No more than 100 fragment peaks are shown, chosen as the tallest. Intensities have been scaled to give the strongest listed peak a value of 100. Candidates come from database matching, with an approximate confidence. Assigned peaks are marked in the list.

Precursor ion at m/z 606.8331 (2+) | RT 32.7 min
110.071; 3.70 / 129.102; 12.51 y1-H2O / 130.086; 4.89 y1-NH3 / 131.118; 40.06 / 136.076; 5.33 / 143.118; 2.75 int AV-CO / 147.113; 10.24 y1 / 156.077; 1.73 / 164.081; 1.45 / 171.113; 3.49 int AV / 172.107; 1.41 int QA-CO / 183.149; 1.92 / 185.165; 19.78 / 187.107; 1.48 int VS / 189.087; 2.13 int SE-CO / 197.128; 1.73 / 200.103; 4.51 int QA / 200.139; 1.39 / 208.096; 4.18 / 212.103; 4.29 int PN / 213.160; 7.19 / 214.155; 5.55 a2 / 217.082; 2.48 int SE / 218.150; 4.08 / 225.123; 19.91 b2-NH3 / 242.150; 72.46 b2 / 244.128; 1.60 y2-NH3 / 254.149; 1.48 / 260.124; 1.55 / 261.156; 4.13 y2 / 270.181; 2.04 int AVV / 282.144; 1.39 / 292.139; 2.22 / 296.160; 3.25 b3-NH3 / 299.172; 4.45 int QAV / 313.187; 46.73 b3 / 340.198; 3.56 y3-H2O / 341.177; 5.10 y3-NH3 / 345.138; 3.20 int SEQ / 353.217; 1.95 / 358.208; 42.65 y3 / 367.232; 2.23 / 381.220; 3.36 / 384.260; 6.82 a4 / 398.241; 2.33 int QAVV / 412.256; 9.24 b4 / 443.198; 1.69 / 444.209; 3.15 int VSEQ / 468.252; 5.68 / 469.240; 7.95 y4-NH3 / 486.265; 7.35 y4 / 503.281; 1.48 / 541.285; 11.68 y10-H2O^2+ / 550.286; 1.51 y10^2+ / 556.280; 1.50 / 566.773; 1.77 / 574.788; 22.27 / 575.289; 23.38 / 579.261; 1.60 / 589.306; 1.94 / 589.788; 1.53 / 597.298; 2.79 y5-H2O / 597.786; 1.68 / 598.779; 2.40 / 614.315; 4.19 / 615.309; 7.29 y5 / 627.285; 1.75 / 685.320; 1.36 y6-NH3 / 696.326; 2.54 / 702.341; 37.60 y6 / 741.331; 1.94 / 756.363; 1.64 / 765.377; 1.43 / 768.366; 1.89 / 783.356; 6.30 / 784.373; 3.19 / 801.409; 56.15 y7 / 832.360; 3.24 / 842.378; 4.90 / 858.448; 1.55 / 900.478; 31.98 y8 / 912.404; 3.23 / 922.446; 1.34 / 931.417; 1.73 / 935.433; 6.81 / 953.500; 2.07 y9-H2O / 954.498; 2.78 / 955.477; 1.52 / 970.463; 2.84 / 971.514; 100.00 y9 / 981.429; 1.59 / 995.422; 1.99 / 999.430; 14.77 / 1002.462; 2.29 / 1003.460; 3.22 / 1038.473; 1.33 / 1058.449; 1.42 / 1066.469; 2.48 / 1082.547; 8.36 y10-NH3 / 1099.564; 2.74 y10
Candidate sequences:
* LQAVVSEQPNK, confident, 99%
Formula: C52H89N15O18
Theoretical neutral mass: 1211.6510 Da
Protein's organism: Rattus norvegicus
Order taken from the database: none

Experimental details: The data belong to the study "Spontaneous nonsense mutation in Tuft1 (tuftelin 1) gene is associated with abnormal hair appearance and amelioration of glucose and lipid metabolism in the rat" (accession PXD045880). The sample was sourced from Rattus norvegicus. Recorded for this sample: strain: BXH6 recombinant inbred; material: liver; genotype: Tuft1 nonsense mutant. For digestion, trypsin was used. Fragmentation by HCD; spectra measured on Orbitrap Exploris 480.